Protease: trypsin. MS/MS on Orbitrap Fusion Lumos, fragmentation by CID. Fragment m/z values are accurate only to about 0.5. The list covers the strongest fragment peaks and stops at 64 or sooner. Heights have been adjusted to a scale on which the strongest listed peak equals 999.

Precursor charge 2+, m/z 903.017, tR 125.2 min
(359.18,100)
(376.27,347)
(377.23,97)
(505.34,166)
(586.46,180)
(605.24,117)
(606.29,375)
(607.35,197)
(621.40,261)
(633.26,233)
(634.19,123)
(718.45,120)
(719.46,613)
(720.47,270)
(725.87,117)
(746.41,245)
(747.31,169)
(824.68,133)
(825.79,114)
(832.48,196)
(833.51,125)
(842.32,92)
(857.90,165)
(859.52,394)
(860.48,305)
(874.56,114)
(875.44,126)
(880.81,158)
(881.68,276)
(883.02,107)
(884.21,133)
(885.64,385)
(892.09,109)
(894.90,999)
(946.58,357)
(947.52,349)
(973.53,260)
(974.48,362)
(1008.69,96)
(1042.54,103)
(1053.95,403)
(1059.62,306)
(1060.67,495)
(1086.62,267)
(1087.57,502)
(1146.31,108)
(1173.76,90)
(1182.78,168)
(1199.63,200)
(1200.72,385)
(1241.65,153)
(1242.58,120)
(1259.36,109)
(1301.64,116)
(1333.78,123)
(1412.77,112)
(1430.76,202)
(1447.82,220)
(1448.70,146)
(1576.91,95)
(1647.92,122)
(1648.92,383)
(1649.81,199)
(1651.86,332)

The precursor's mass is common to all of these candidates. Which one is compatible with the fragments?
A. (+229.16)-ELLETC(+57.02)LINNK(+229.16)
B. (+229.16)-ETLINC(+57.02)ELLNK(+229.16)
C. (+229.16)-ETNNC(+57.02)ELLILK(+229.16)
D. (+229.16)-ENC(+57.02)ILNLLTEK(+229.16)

D
b and y ions that find a matching peak: 3 for A, 2 for B, 2 for C and 15 for D.

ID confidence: near certain, 99%
Ion assignments: 359.18: b_1; 376.27: y_1; 377.23: y_1+i; 505.34: y_2; 605.24: a_3; 606.29: y_3; 607.35: y_3+i; 633.26: b_3; 634.19: b_3+i; 718.45: a_4; 719.46: y_4; 720.47: y_4+i; 746.41: b_4; 832.48: y_5; 833.51: y_5+i; 859.52: b_5; 894.90: p-NH3²⁺; 946.58: y_6; 973.53: b_6; 1059.62: y_7; 1086.62: b_7; 1199.63: b_8; 1412.77: b_10-NH3